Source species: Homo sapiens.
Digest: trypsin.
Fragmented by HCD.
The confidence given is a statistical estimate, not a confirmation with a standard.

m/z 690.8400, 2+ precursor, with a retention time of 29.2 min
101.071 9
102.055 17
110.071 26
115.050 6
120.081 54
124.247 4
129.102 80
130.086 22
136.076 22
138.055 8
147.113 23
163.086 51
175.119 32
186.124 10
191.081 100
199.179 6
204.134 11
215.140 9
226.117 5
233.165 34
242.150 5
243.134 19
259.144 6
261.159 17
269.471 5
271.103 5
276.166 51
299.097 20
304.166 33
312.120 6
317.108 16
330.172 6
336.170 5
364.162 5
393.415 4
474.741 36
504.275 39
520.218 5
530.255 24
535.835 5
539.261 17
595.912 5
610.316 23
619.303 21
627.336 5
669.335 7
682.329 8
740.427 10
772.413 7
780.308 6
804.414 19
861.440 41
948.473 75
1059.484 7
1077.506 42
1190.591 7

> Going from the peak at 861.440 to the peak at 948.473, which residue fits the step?
The match is serine (S): gap 87.033, residue mass 87.032.

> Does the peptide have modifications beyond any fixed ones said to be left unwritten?
Yes, carbamylation on the N-terminus.

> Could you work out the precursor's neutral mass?
The m/z less the proton mass (1.00728), all multiplied by 2, is 1379.665 Da.

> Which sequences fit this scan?
[Carbamyl]-FLESGGKDVETR
ID confidence: very strong, 99%
Runners-up: nothing close

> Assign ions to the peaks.
imm E 102.055; internal GG 115.050; imm F 120.081; a(1)+ 163.086; y(1)+ 175.119; internal GK 186.124; b(1)+ 191.081; internal LE-CO 215.140; internal LE 243.134; y(2)-NH3+ 259.144; y(2)+ 276.166; b(2)+ 304.166; y(9)++ 474.741; y(4)+ 504.275; y(10)-H2O++ 530.255; y(10)++ 539.261; y(5)+ 619.303; parent-NH3++ 682.329; y(7)+ 804.414; y(8)+ 861.440; y(9)+ 948.473; y(10)+ 1077.506; y(11)+ 1190.591

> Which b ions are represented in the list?
b1 and b2.

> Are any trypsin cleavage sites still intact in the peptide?
The peptide has 1, after K7.